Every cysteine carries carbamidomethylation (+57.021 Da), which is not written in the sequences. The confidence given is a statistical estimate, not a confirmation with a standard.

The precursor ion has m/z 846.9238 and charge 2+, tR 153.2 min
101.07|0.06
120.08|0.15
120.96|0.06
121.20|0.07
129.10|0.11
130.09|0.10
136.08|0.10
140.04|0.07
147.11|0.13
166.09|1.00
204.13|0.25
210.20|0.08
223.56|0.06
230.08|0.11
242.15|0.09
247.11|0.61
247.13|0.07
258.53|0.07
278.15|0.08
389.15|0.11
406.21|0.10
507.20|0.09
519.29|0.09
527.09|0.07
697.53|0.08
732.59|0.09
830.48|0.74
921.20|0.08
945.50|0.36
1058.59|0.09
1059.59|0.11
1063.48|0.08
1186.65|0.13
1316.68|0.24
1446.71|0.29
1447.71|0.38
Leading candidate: VM[Oxidation]MEQLDPTLLQMK
Probability: 99%
Mods: oxidation on M2 | Elemental formula: C72H125N17O23S3 | Calculated mass: 1691.8296 Da | Precursor error: +2.0 ppm | Organism: Homo sapiens | Neutral mass: 1691.833 Da
Assigned peaks: 147.11 [y1+]; 278.15 [y2+]; 406.21 [y3+]; 519.29 [y4+]; 830.48 [y7+]; 945.50 [y8+]; 1058.59 [y9+]; 1186.65 [y10+]; 1446.71 [y12+]; 247.11 [b2+]; 507.20 [b4+]; 129.10 [y1-H2O+]; 130.09 [y1-NH3+]; 242.15 [internal QL]; 389.15 [internal MEQ]; 101.07 [imm(Q)]; 1447.71 [y12+ 13C]

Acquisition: Source species: Homo sapiens. The sample: method: Q Exactive, LC-MS/MS. Note that fragmentation was by HCD.